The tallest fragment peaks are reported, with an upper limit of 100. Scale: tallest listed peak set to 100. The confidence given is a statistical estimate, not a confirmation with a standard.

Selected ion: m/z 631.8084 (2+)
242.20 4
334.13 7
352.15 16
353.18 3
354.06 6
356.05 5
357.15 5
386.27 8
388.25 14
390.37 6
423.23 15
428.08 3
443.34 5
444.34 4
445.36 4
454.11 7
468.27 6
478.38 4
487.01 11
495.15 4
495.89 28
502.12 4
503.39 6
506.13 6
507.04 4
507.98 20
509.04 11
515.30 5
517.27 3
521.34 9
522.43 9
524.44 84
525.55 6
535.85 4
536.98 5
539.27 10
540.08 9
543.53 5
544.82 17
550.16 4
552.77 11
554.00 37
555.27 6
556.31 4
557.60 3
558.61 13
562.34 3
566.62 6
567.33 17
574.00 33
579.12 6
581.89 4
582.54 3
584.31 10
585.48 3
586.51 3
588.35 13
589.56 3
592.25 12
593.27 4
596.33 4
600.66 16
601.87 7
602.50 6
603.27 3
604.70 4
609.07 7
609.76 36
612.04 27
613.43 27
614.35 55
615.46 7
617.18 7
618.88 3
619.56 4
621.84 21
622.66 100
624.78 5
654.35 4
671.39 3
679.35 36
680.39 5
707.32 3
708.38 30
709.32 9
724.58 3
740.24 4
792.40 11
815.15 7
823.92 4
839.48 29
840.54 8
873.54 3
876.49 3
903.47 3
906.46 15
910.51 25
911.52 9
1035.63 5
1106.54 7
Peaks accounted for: p-H2O++ at 622.66, y11++ at 554.00, y7 at 679.35, b6-NH3 at 567.33, y9 at 906.46, y6 at 592.25, y8 at 792.40, b6 at 584.31, y5 at 521.34, y11 at 1106.54, y4 at 390.37, y7 13C at 680.39, y10 at 1035.63, b4 at 357.15, a5 at 443.34, b7-NH3 at 654.35, y6 13C at 593.27, b7 at 671.39, b9 at 873.54, b6 13C at 585.48
Match: GVAENLSAMEGGK, probability 0.99
Calculated mass: 1261.5973 Da | Mass error: +4.0 ppm | Share of listed intensity explained: 26% | Backbone bonds with an ion: 8 of 12 | Protein: Sulfur reduction protein DsrE (BAE27_03035, A0A1E7YPU0) | Position in protein: 60-72 | Species: Acidithiobacillus caldus | Precursor neutral mass: 1261.602 Da | Order not fixed by the main ion series: G1-V2, E10-K13

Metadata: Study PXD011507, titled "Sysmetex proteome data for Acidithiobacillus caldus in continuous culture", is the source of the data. The material is from Acidithiobacillus caldus. Acetone-precipitated proteins dissolved in urea/thiourea, reduced with DTT, alkylated with iodoacetamide, digested with LysC then trypsin, desalted on STAGE tips; nano-LC with a 180 min gradient, Orbitrap MS/MS, positive mode, data-dependent acquisition. Recorded for this sample: strain: DSM 8584; genome: GCF_000175575.2; setting: axenic continuous culture, 38 °C; medium: Mackintosh basal salt medium with 5 mM potassium tetrathionate, pH 2.0. Digestion enzyme: trypsin. Recorded with CID fragmentation (instrument: LTQ Orbitrap Elite). Fragments were measured at unit resolution, so match them within 0.5 m/z.